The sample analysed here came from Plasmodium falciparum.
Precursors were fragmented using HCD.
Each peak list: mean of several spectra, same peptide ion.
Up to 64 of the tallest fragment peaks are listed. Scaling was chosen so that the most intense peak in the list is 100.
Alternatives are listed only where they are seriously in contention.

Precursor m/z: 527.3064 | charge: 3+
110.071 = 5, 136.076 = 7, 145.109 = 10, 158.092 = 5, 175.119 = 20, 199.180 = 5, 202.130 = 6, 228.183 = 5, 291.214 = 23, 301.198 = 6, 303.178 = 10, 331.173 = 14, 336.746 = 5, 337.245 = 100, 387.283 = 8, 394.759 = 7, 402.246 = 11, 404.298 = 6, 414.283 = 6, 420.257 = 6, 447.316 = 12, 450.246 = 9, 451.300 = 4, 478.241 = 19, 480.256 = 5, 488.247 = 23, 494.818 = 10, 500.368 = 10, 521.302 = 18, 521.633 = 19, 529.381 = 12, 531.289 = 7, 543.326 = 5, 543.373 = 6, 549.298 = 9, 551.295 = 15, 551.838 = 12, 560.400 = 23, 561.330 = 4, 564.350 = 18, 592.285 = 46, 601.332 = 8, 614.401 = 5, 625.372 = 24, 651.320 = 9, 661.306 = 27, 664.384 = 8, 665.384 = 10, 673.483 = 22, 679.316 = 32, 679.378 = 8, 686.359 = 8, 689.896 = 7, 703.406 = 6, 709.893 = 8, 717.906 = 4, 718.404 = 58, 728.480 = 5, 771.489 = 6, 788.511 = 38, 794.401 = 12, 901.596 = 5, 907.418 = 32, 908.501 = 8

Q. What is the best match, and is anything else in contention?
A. (+144.10)-GEFNSIDILK(+144.10)R (very strong, 99%)

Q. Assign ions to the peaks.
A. y1 = 175.119 | y2 = 447.316 | y3 = 560.400 | y4 = 673.483 | y4++ = 337.245 | y5 = 788.511 | y5++ = 394.759 | y6 = 901.596 | y6++ = 451.300 | y7++ = 494.818 | y8++ = 551.838 | y9++ = 625.372 | y10++ = 689.896 | b1 = 202.130 | b2 = 331.173 | b3 = 478.241 | b4 = 592.285 | b5 = 679.316 | b10++ = 703.406 | y1-NH3 = 158.092 | y3-NH3 = 543.373 | y5-NH3 = 771.489 | y8-NH3++ = 543.326 | b5-H2O = 661.306 | a2 = 303.178 | a3 = 450.246 | a5 = 651.320 | parent-H2O+++ = 521.302 | parent-NH3+++ = 521.633 | int(DILK(+144.10)) = 614.401 | whole tag = 145.109

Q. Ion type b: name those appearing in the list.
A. b1, b2, b3, b4, b5 and b10.